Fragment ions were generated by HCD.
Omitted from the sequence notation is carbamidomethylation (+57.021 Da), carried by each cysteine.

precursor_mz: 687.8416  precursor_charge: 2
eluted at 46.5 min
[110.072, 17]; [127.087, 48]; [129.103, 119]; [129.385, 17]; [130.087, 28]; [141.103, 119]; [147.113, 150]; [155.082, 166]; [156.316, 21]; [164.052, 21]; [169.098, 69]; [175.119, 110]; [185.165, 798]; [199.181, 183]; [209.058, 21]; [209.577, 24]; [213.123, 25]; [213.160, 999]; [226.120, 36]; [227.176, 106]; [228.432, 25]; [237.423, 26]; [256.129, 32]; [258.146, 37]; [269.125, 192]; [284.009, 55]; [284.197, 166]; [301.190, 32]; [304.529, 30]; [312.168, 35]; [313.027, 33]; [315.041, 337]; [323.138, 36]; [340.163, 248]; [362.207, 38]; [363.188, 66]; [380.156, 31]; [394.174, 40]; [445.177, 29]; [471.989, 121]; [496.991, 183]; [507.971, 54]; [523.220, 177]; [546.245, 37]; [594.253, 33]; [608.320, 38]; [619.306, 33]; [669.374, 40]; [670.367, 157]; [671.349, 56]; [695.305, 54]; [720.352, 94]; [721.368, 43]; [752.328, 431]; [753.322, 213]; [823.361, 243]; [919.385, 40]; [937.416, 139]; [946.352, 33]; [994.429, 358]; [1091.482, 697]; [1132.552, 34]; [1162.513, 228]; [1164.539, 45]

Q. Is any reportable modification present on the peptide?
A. Nope.

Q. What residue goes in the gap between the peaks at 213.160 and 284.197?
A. Observed 71.037, residue mass 71.037, matched to alanine (A).

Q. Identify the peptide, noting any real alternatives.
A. LVAPGNAGTACSEK, 0.99

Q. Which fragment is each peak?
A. 127.087 = internal PG-28, 129.103 = y1-18, 130.087 = y1-17, 141.103 = internal AP-28, 147.113 = y1, 155.082 = internal PG, 169.098 = internal AP, 185.165 = a2, 213.160 = b2, 226.120 = internal APG, 258.146 = y2-18, 269.125 = internal PGN, 284.197 = b3, 340.163 = internal APGN, 363.188 = y3, 523.220 = y4, 546.245 = y11(2+), 594.253 = y5, 695.305 = y6, 752.328 = y7, 823.361 = y8, 994.429 = y10, 1091.482 = y11, 1162.513 = y12

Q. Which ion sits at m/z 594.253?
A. That's y5 at m/z 594.253, in other words the last 5 residues (ACSEK), charge 1+.

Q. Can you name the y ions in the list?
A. y1, y3, y4, y5, y6, y7, y8, y10, y11 and y12.

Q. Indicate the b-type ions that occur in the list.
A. b2 and b3.

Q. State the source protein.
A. Trifunctional purine biosynthetic protein adenosine-3 (GART, P22102), residues 31 to 44.